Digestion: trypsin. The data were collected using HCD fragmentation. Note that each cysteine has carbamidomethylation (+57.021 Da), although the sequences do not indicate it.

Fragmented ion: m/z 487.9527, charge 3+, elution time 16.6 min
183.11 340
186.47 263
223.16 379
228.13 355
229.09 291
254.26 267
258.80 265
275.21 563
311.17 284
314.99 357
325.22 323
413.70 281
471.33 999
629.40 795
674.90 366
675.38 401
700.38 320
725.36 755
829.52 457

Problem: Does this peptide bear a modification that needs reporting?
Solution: None.

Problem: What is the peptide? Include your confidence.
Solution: {"LNNYKTVSAPVKK": "99%"}

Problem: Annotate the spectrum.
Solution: 275.21 (y2) | 471.33 (y4) | 629.40 (y6) | 829.52 (y8) | 674.90 (y12^2) | 228.13 (b2) | 229.09 (internal NN) | 325.22 (internal PVK)

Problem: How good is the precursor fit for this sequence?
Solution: Expected m/z 487.9523; deviation +0.8 ppm.

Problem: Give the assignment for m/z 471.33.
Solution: The m/z 471.33 peak is y4, meaning the last 4 residues (PVKK), charge 1+.

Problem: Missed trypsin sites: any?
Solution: Missed after K5 and K12; count 2.

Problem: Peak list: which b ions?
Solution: b2.